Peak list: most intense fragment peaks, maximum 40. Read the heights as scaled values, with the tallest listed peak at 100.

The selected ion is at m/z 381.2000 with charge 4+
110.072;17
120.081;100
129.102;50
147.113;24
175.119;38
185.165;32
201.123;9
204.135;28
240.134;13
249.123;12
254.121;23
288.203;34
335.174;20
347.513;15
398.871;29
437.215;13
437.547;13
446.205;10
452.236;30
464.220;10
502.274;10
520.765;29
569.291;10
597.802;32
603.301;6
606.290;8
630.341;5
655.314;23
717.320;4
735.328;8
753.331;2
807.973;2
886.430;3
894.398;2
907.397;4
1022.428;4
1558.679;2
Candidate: VIDGPHSGREGEIR
Confidence: 0.99
Modifications: none | Explained intensity: 47% | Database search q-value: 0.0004 | From protein: Transcription elongation factor SPT5 (Supt5h, O55201) | Location: 600-613 | Organism: Mus musculus
Assigned peaks: 175.119 (y(1) +R); 288.203 (y(2) +I); 452.236 (y(8)++); 520.765 (y(9)++ +H); 347.513 (y(9)+++); 569.291 (y(10)++ +P); 597.802 (y(11)++ +G); 398.871 (y(11)+++); 655.314 (y(12)++ +D); 437.215 (y(12)+++); 886.430 (y(8)-NH3); 185.165 (a(2)); 110.072 (immonium H); 437.547 (y(12)+++ isotope)

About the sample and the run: Biological source: Mus musculus. Conditions of this sample: material: nuclear extract; extract: GFP-trap immunoprecipitate. Proteins were cut into peptides with trypsin. MS2 spectra: HCD, acquired on Q Exactive HF-X.